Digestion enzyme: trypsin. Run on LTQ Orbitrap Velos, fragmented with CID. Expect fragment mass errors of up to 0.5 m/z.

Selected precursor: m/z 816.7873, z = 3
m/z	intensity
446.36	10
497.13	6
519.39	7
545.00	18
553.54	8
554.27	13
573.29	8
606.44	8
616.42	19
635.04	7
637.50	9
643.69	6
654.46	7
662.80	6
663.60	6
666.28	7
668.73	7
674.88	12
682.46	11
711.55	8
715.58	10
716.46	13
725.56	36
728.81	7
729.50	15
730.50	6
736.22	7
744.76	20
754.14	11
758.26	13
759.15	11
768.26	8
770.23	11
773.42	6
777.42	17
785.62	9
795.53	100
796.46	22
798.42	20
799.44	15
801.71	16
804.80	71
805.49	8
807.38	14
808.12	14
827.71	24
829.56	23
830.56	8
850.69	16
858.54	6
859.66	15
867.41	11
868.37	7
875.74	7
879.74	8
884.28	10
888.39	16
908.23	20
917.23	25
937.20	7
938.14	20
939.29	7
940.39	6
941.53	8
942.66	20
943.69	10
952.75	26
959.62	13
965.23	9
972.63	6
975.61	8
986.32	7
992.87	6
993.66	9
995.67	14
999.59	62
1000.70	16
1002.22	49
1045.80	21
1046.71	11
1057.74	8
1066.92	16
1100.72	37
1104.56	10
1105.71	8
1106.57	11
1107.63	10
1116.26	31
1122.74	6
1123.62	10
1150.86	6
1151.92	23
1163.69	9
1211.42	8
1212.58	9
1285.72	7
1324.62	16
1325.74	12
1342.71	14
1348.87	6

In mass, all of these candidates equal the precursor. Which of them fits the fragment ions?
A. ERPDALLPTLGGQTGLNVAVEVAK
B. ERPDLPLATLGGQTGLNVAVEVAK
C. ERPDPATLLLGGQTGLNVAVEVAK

A (ERPDALLPTLGGQTGLNVAVEVAK).

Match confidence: almost certain, 99%
Annotation:
- 795.53: b7
- 999.59: y10
- 1002.22: b20(2+)
- 1100.72: y11
- 725.56: b14(2+)
- 1116.26: b22(2+)
- 952.75: b19(2+)
- 917.23: b18(2+)
- 827.71: y17(2+)
- 829.56: y8
- 796.46: b7 iso1
- 942.66: y9
- 908.23: b18-H2O(2+)
- 616.42: y6
- 1000.70: y10 iso1
- 1066.92: b21(2+)
- 1342.71: y14
- 674.88: b13(2+)
- 682.46: b6
- 754.14: b15(2+)
- 715.58: y7
- 943.69: y9 iso1
- 446.36: y4
- 884.28: y18(2+)
- 1163.69: b11
- 975.61: b9-H2O
- 830.56: y8 iso1
- 1285.72: y13
- 654.46: a6
- 858.54: b17-H2O(2+)
- 1348.87: b13